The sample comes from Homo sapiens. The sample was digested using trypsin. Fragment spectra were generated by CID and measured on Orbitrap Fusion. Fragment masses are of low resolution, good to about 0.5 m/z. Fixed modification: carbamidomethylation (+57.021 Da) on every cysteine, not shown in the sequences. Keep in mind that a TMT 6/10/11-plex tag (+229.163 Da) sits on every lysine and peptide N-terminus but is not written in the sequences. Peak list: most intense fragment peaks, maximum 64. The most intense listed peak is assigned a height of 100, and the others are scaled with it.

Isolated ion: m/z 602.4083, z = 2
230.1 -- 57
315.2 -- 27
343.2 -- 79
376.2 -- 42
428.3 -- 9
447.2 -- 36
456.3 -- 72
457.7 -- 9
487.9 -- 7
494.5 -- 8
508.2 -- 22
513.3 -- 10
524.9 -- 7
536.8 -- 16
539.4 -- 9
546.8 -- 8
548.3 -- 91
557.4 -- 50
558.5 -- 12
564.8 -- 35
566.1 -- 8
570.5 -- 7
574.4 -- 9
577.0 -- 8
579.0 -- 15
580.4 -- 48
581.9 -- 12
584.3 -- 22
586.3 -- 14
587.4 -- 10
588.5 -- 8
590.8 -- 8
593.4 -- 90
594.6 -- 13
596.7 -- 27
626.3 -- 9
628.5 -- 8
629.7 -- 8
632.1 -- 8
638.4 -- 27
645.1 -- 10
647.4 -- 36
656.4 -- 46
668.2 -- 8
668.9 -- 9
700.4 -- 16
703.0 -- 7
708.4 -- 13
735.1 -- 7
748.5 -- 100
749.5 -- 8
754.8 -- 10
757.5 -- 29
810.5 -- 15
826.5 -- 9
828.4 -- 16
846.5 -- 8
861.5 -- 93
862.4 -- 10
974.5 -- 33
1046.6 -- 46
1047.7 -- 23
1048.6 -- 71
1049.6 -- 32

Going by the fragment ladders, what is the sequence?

Precursor: m/z 602.4083; charge: 2+; neutral mass: 1202.802 Da.

We read the y series from the C-terminus, starting from water plus a proton (19.018):
y1 376.2: +357.2 = K(+229.16)
y2 447.2: +71.0 = A
y3 548.3: +101.1 = T
y4 647.4: +99.1 = V
y5 748.5: +101.1 = T
y6 861.5: +113.0 = L/I
From the last y ion up to MH+: 342.3 = L/I with the terminal +229.16

From the N-terminus, the b series, with one proton (1.007) as its origin:
b1 343.2: +342.2 = L/I with the terminal +229.16
b2 456.3: +113.1 = L/I
b3 557.4: +101.1 = T
b4 656.4: +99.0 = V
b5 757.5: +101.1 = T
b6 828.4: +70.9 = A
What remains between the final b ion and the whole peptide (MH+, less water)? 357.4 = K(+229.16)

The matching sequence is LLTVTAK, which has a calculated mass of 1202.800 Da. Caveat: nothing in these steps tells L from I.

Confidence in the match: 99%
Peak labels: 315.2 [a1 or y4-H2O(2+)], 343.2 [b1], 376.2 [y1], 428.3 [a2], 447.2 [y2], 456.3 [b2], 539.4 [b3-H2O], 548.3 [y3], 557.4 [b3], 558.5 [b3 isotope], 593.4 [precursor-H2O(2+)], 638.4 [b4-H2O], 647.4 [y4], 656.4 [b4], 748.5 [y5], 749.5 [y5 isotope], 757.5 [b5], 810.5 [b6-H2O], 828.4 [b6], 861.5 [y6], 862.4 [y6 isotope]